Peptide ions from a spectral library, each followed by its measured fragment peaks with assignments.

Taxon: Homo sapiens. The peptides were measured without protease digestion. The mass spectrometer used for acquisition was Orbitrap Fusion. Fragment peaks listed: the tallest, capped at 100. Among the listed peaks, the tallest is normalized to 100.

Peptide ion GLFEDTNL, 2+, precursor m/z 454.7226
84.044	1	immonium E-H2O
86.096	52	immonium L/I
87.055	6	immonium N
114.091	2	y1-H2O+
115.051	1	?
118.086	2	?
120.081	33	immonium F
128.094	2	?
132.102	13	y1+
143.094	1	?
143.118	42	a2+
159.113	19	?
171.113	15	b2+
173.483	3	?
183.113	3	?
187.108	7	?
189.087	4	internal DT-CO
199.072	2	internal DT-H2O
203.102	1	?
205.119	3	?
217.082	5	internal DT
227.067	2	internal ED-H2O
227.176	6	?
228.160	1	?
229.119	2	y2-NH3+
233.165	1	internal LF-CO
239.090	2	?
245.077	1	internal ED
246.145	5	y2+
249.124	6	internal FE-CO
261.159	1	internal LF
273.160	2	?
276.078	1	?
277.118	11	internal FE
284.161	2	?
306.166	1	?
310.104	2	?
314.099	1	?
318.182	9	b3+
328.115	2	?
329.148	1	?
330.166	2	y3-NH3+
330.638	2	?
330.657	2	?
331.125	2	internal DTN
332.108	2	?
347.192	2	y3+
373.165	2	?
387.163	2	?
389.117	1	?
389.157	3	?
392.145	8	internal FED
399.188	3	?
414.200	2	?
419.133	2	?
432.158	2	?
445.195	6	y4-NH3+
447.224	10	b4+
460.157	2	?
462.172	2	?
462.220	3	y4+
475.181	2	?
490.167	5	?
492.208	2	?
493.193	3	internal FEDT
545.243	2	?
561.203	2	?
562.251	4	b5+
573.246	1	y5-H2O+
574.238	2	y5-NH3+
575.254	7	?
589.224	1	?
590.211	1	?
591.262	3	y5+
603.250	2	?
605.240	1	?
607.236	3	?
608.222	2	?
645.289	2	b6-H2O+
657.289	2	?
660.270	4	?
663.298	7	b6+
675.297	9	?
703.293	3	?
704.300	7	?
706.299	1	?
720.320	2	y6-H2O+
721.309	22	y6-NH3+
738.330	21	y6+
742.303	1	?
747.302	8	?
759.328	3	b7-H2O+
760.319	5	b7-NH3+
777.338	11	b7+
778.332	11	?
791.328	4	?
809.338	2	?
846.371	9	?
890.402	11	?
908.408	100	?
P(correct): 99%

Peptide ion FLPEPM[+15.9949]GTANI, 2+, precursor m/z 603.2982
86.096	68	immonium L/I
87.055	4	immonium N
120.081	56	immonium F
129.102	6	?
132.102	25	y1+
136.076	3	?
141.066	4	?
153.102	5	?
166.087	5	?
173.129	4	?
173.486	12	?
181.098	7	?
183.114	3	?
185.128	4	?
187.091	4	?
187.108	7	?
189.124	5	?
199.108	15	?
200.140	5	?
201.124	4	?
212.092	9	?
227.103	52	?
229.119	13	y2-NH3+
233.166	64	a2+
245.096	20	?
246.146	32	y2+
254.150	3	?
261.161	36	b2+
282.146	4	?
302.118	5	internal PM[+15.9949]G
306.630	4	?
317.183	13	y3+
321.156	3	?
324.156	4	internal PEP
344.159	3	internal GTAN
358.214	3	b3+
371.168	9	?
376.175	3	?
385.156	10	?
399.168	4	?
403.166	8	internal PM[+15.9949]GT
410.206	6	?
457.195	3	?
465.217	3	?
471.191	5	internal PEPM[+15.9949]
475.253	16	y5+
487.257	40	b4+
524.252	4	?
525.229	4	?
538.253	10	?
538.750	18	?
545.554	3	?
564.958	4	?
565.257	5	?
570.428	3	?
581.291	8	?
586.346	4	?
588.246	9	internal PM[+15.9949]GTAN
589.240	26	?
590.235	14	?
591.231	5	?
594.796	10	?
599.560	3	?
611.252	7	?
629.263	14	internal PEPM[+15.9949]GT
645.215	5	?
655.340	4	y7-CH4SO+
656.349	8	?
700.296	6	?
701.312	5	?
703.314	3	?
719.342	49	y7+
720.345	100	?
731.346	5	b6+
732.347	13	?
733.340	6	?
745.021	5	?
754.876	7	?
798.319	9	?
814.343	6	?
815.337	16	?
816.335	34	?
823.292	4	?
846.934	4	?
882.438	4	?
890.418	17	?
928.425	29	?
929.416	12	?
943.384	10	?
943.445	8	?
945.437	15	y9+
946.441	73	?
960.454	4	b9+
961.458	36	?
1059.481	6	?
1075.498	24	?
1076.488	73	?
1078.475	6	?
1189.581	42	?
1621.837	23	?
P(correct): 99%

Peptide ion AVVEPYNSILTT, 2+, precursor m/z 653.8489
102.055	3	y1-H2O+
120.066	15	y1+
120.081	2	?
136.076	6	immonium Y
143.118	18	a2+
159.077	3	?
171.113	28	b2+
173.487	2	?
185.092	5	?
187.144	3	internal LT-CO
199.144	2	internal VV
201.124	6	internal SI
203.103	17	y2-H2O+
215.139	7	internal LT
221.113	42	y2+
225.160	4	?
227.176	2	internal IL
229.118	9	internal VE
233.129	10	internal PY-CO
261.124	8	internal PY
270.181	17	b3+
278.114	2	internal YN
298.176	4	?
300.156	2	?
315.167	2	internal NSI
316.187	4	y3-H2O+
334.197	9	y3+
347.136	3	?
347.171	3	?
356.182	2	?
371.230	4	a4+
375.166	20	internal PYN
399.224	25	b4+
400.199	2	?
403.157	3	?
436.729	3	?
444.188	14	?
462.199	13	internal PYNS
486.200	2	?
487.254	2	?
509.264	2	?
529.277	3	?
530.261	4	?
534.315	3	y5+
547.287	4	?
555.220	4	?
557.272	11	?
568.796	2	?
573.229	4	?
575.283	6	internal PYNSI
603.278	2	?
623.282	2	?
627.333	2	?
643.613	2	?
648.356	2	y6+
659.340	2	b6+
668.304	2	?
670.356	2	?
671.341	3	?
676.329	2	?
686.316	2	?
688.366	9	internal PYNSIL
690.309	3	?
721.320	2	?
724.051	2	?
751.136	2	?
771.400	3	?
773.384	10	b7+
789.413	10	?
800.394	2	?
803.394	3	?
817.412	2	?
842.403	4	b8-H2O+
843.394	2	b8-NH3+
844.454	2	?
860.415	16	b8+
872.451	12	?
890.461	20	y8-H2O+
899.451	2	?
908.472	38	y8+
916.477	2	?
918.458	2	?
955.485	7	b9-H2O+
973.499	35	b9+
1001.488	4	?
1017.525	3	?
1019.503	5	y9-H2O+
1037.513	15	y9+
1068.570	2	b10-H2O+
1069.559	6	b10-NH3+
1086.582	100	b10+
1100.560	8	?
1118.574	7	y10-H2O+
1136.580	3	y10+
1137.601	2	?
1169.622	11	b11-H2O+
1187.627	79	b11+
1270.666	63	?
1288.679	55	?
1306.688	32	precursor+
P(correct): 99%